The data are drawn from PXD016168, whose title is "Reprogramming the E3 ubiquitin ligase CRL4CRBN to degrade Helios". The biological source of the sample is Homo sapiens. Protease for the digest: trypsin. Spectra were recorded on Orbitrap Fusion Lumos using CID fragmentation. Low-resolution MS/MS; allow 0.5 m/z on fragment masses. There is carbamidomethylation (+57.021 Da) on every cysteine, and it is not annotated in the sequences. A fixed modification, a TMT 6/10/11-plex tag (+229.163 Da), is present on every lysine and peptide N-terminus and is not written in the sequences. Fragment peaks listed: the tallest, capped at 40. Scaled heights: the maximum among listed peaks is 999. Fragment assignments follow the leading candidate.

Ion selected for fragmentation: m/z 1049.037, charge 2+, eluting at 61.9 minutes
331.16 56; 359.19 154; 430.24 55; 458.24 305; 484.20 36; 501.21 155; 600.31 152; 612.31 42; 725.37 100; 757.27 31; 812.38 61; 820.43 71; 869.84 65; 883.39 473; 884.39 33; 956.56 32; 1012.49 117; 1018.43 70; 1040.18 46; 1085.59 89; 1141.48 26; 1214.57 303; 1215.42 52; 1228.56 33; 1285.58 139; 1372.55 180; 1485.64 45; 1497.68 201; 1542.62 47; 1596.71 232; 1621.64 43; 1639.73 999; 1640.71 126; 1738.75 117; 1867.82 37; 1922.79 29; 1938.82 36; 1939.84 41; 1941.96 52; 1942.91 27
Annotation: 1639.73 [y16], 883.39 [y8], 458.24 [b2], 1214.57 [b10], 1596.71 [b14], 1497.68 [b13], 1372.55 [y13], 501.21 [y4], 359.19 [b1], 600.31 [y5], 1285.58 [y12], 1640.71 [y16 iso1], 1738.75 [y17], 1012.49 [y9], 725.37 [b5], 1085.59 [b9], 820.43 [y16++], 869.84 [y17++], 812.38 [b6], 331.16 [a1], 430.24 [a2], 1215.42 [b10 iso1], 1542.62 [y15], 1040.18 [p-H2O++], 1485.64 [y14], 1621.64 [y16-H2O], 612.31 [b4], 484.20 [y4-NH3], 1228.56 [y11], 884.39 [y8 iso1], 956.56 [b8], 1922.79 [b17], 1141.48 [y10]
Plausible peptides:
1) EVPGLSGSEEPGEVPQTR (confidence 99%)
PTMs: only the fixed ones; Share of listed intensity explained: 94%; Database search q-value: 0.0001; Protein: Protein unc-13 homolog D (UNC13D, Q70J99); Protein positions: 1024-1041; Protein's organism: Homo sapiens; Stretches of unproven order: P11-E13, P15-T17